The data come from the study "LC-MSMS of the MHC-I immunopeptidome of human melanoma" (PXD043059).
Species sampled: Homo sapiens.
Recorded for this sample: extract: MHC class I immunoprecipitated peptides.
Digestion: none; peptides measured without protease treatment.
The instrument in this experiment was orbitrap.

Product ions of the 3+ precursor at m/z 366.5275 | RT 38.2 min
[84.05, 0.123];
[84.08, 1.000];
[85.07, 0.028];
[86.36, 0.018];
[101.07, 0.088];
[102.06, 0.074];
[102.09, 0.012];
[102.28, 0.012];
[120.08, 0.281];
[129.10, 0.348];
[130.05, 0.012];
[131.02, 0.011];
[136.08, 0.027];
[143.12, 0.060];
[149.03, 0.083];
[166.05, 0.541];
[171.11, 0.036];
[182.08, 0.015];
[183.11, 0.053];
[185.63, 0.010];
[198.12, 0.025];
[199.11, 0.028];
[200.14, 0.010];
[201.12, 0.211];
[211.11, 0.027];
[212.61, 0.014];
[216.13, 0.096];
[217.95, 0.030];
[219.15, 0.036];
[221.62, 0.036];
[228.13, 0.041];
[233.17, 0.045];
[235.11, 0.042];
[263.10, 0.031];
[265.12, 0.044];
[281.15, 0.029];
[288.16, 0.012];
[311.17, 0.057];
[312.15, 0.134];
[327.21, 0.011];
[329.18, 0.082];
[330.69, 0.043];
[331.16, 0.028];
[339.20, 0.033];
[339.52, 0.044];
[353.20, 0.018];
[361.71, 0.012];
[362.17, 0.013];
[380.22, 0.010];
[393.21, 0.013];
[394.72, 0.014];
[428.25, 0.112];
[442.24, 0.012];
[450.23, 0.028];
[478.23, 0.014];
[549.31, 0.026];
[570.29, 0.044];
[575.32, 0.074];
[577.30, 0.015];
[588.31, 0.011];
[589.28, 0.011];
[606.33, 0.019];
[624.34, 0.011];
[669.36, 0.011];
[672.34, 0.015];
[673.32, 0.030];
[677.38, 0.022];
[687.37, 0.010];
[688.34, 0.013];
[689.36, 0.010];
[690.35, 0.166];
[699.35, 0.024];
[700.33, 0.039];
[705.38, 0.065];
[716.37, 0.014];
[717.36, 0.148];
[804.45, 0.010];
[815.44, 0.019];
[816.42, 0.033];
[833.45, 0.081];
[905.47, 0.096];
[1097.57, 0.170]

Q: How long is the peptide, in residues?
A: Its length is 9 residues.

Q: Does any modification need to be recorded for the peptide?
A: Yes. What should be reported: oxidation on M9.

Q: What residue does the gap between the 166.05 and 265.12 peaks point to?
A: Gap: 99.07 | Match: valine (V) | Residue mass: 99.07

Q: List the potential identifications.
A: KSKDFVQVM[+15.9949]
Confidence in the match: 99%

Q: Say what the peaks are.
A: 166.05 is y1, 265.12 is y2, 216.13 is b2, 606.33 is b5, 705.38 is b6, 353.20 is b6^2+, 833.45 is b7, 102.06 is y1-64, 201.12 is y2-64, 329.18 is y3-64, 428.25 is y4-64, 575.32 is y5-64, 690.35 is y6-64, 905.47 is y8-64, 198.12 is b2-18, 199.11 is b2-17, 327.21 is b3-17, 442.24 is b4-17, 221.62 is b4-17^2+, 588.31 is b5-18, 687.37 is b6-18, 815.44 is b7-18, 816.42 is b7-17, 1097.57 is precursor, 331.16 is SKD internal, 362.17 is DFV internal, 478.23 is SKDF internal, 84.05 is imm(Q-17), 84.08 is imm(K-17), 101.07 is imm(Q), 120.08 is imm(F)